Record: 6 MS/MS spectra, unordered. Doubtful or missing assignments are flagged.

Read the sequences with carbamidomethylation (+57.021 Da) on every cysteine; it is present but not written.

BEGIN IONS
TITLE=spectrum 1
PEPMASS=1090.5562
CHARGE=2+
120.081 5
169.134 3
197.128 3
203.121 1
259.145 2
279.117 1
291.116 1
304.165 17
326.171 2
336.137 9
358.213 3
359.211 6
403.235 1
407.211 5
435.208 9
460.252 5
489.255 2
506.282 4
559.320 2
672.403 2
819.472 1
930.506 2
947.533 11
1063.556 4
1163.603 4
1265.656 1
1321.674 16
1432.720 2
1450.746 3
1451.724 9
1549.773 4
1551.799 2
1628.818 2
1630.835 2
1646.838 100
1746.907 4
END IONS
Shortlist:
- VGFMVPVEGTTDQFLVGVER	0.99
Calculated mass: 2179.0983 Da
Bonds covered: 11 of 19
From protein: Regucalcin (LOC113500261, A0A7E5W7X7)
Ions assigned: 120.081 = Imm-F | 169.134 = internal VP-CO | 197.128 = internal VP | 279.117 = internal FM | 304.165 = b3 | 326.171 = internal PVE | 336.137 = internal GFM | 407.211 = a4 | 435.208 = b4 | 460.252 = y4 | 559.320 = y5 | 672.403 = y6 | 819.472 = y7 | 930.506 = y8-NH3 | 947.533 = y8 | 1163.603 = y10 | 1321.674 = y12 | 1549.773 = y14 | 1628.818 = y15-H2O | 1646.838 = y15

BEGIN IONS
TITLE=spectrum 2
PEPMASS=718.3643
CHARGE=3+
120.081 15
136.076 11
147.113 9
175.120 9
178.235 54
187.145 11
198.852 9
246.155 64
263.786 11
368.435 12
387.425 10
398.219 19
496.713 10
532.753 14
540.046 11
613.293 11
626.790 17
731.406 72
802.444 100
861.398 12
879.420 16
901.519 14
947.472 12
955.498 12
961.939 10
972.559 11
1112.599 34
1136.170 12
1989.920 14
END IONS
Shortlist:
- IFHVDEHVGM[Oxidation]AVAGLISDAR	0.90
Calculated mass: 2152.0735 Da
Bonds covered: 7 of 19
Ions assigned: 120.081 = Imm-F | 175.120 = y1 | 246.155 = y2 | 398.219 = b3 | 626.790 = b11²⁺ | 731.406 = y7 | 802.444 = y8 | 901.519 = y9 | 972.559 = y10

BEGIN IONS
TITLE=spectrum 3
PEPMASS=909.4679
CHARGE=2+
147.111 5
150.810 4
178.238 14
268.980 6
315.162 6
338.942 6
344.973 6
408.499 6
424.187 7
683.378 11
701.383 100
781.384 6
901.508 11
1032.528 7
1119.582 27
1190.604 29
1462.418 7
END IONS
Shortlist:
- GELTNLASMSIPDQTLK	0.90
Calculated mass: 1816.9241 Da
Bonds covered: 6 of 16
From protein: asparaginase (LOC113504784, A0A7E5WQV4)
Ions assigned: 147.111 = y1 | 683.378 = y6-H2O | 701.383 = y6 | 901.508 = y8 | 1032.528 = y9 | 1119.582 = y10 | 1190.604 = y11

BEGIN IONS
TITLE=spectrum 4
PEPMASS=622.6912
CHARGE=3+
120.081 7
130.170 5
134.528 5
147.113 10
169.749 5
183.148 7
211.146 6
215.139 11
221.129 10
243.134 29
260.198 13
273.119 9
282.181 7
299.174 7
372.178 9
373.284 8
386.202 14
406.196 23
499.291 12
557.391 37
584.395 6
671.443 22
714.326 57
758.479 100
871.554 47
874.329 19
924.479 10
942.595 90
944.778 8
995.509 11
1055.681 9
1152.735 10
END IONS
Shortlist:
- LEELNDPLAISNALILK	0.99
Calculated mass: 1865.0510 Da
Bonds covered: 12 of 16
Ions assigned: 147.113 = y1 | 183.148 = internal PL-CO | 211.146 = internal PL | 215.139 = a2 | 243.134 = b2 | 260.198 = y2 | 273.119 = internal SNA | 282.181 = internal PLA | 299.174 = internal NAL | 372.178 = b3 | 373.284 = y3 | 386.202 = internal AISN | 557.391 = y5 | 671.443 = y6 | 714.326 = b6 | 758.479 = y7 | 871.554 = y8 | 924.479 = b8 | 942.595 = y9 | 995.509 = b9 | 1055.681 = y10 | 1152.735 = y11

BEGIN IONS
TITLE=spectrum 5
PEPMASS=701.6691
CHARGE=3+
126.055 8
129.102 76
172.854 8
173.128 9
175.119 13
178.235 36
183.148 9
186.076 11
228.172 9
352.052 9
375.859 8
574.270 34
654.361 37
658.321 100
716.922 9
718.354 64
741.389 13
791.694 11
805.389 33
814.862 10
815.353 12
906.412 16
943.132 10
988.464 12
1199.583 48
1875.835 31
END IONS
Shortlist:
- KVTFAEQGDGQHSPGEM[Oxidation]LR	0.60
Ions assigned: 175.119 = y1 | 228.172 = b2 | 654.361 = y6-CH4SO | 718.354 = y6 | 741.389 = y7-CH4SO | 805.389 = y7 | 1875.835 = y17

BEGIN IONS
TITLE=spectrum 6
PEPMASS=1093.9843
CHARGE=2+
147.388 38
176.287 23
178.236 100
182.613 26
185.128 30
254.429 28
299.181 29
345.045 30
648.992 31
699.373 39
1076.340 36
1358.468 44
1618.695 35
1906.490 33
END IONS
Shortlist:
- IAVTDAQLQQNNDDM[Oxidation]DHDK	0.60
Ions assigned: 185.128 = b2 | 699.373 = b7 | 1358.468 = y11-NH3

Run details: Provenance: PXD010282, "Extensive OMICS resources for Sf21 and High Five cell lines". The study covers Spodoptera frugiperda and Trichoplusia ni. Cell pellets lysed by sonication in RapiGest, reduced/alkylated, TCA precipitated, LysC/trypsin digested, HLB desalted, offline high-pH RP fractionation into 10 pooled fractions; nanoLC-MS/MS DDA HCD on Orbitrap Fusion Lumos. Digest: trypsin. Fragment m/z values are singly charged equivalents where a charge could be assigned, and as recorded otherwise.